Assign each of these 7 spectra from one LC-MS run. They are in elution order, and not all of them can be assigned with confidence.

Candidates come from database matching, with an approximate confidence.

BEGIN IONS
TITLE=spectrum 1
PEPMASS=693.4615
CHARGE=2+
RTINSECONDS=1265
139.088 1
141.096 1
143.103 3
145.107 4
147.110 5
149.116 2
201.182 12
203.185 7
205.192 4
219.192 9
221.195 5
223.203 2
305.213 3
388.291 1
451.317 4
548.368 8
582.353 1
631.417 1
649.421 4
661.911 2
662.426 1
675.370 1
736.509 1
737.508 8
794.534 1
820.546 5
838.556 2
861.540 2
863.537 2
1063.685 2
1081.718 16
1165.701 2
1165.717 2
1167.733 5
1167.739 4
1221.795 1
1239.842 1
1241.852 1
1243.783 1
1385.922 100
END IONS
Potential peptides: no confident match

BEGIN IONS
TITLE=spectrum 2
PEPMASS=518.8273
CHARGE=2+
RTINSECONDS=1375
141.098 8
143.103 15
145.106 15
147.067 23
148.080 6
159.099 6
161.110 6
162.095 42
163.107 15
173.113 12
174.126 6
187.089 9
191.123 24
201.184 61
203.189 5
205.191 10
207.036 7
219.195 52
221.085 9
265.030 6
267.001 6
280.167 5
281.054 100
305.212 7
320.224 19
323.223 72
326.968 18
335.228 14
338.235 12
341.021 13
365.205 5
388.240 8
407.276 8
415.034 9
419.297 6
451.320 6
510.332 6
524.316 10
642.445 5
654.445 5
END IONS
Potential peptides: unidentified

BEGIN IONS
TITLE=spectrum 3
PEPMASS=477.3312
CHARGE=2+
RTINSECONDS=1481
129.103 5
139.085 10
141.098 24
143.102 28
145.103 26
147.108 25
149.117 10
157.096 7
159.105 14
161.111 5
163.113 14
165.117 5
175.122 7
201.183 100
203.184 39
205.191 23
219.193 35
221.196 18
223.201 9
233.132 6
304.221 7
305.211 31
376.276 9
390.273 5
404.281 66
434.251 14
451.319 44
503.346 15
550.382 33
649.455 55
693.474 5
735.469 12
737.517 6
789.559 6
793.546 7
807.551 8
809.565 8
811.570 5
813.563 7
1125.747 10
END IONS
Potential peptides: no peptide assigned

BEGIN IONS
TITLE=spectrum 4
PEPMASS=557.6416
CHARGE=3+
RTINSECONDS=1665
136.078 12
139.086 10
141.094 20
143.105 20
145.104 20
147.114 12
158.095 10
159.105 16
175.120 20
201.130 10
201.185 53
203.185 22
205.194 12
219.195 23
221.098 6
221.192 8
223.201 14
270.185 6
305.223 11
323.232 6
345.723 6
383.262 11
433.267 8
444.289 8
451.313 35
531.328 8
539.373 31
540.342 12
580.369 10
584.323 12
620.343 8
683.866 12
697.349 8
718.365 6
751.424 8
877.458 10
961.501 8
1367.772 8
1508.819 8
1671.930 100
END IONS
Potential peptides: none found

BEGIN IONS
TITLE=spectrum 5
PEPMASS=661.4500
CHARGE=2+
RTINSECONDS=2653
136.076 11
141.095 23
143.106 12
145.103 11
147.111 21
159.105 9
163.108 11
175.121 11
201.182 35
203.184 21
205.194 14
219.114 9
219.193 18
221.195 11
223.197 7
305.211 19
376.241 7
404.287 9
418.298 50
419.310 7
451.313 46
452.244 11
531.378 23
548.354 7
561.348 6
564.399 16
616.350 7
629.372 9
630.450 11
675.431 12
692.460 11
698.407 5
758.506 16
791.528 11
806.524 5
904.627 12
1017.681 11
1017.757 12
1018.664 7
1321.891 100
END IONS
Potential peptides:
- (+304.21)-IIGAVLK(+304.21) (confidence 55%)
Identified fragments: 418.298 (b1) | 451.313 (y1) | 531.378 (b2) | 305.211 (intact tag) | 564.399 (y2) | 758.506 (b5) | 904.627 (y6) | 791.528 (y5)

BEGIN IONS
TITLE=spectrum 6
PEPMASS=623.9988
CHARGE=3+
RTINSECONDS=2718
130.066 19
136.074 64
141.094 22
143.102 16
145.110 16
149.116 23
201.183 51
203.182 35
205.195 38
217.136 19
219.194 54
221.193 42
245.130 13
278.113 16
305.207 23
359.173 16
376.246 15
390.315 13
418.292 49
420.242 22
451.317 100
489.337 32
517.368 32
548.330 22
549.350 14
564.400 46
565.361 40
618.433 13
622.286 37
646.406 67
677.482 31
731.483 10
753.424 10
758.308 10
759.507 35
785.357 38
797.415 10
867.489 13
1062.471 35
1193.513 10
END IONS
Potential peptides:
- (+304.21)-DSDYYNMLLK(+304.21) (confidence 95%)
Precursor mass error: -3.1 ppm
Explained intensity: 31%
Cleavages seen: 6 of 9
Species: Homo sapiens
Residues whose order the peaks leave open: S2-Y4, Y5-N6
Identified fragments: 451.317 (y1) | 136.074 (immonium Y) | 564.400 (y2) | 785.357 (b4) | 1062.471 (b6) | 677.482 (y3) | 420.242 (b1) | 359.173 (internal NML) | 1193.513 (b7)

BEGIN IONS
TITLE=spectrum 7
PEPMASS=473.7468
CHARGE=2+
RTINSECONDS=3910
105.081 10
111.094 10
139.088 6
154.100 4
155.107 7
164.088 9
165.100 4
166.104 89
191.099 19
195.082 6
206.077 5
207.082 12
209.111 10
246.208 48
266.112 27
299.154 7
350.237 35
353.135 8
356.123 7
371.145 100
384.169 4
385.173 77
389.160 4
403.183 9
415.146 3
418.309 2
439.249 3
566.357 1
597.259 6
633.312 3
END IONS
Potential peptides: not identified

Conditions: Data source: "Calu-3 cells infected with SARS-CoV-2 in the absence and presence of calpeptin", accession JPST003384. Origin (species): Homo sapiens. Sample conditions: strain: Calu-3; material: cells. The peptides result from digestion with trypsin. Spectra were acquired on TripleTOF 5600.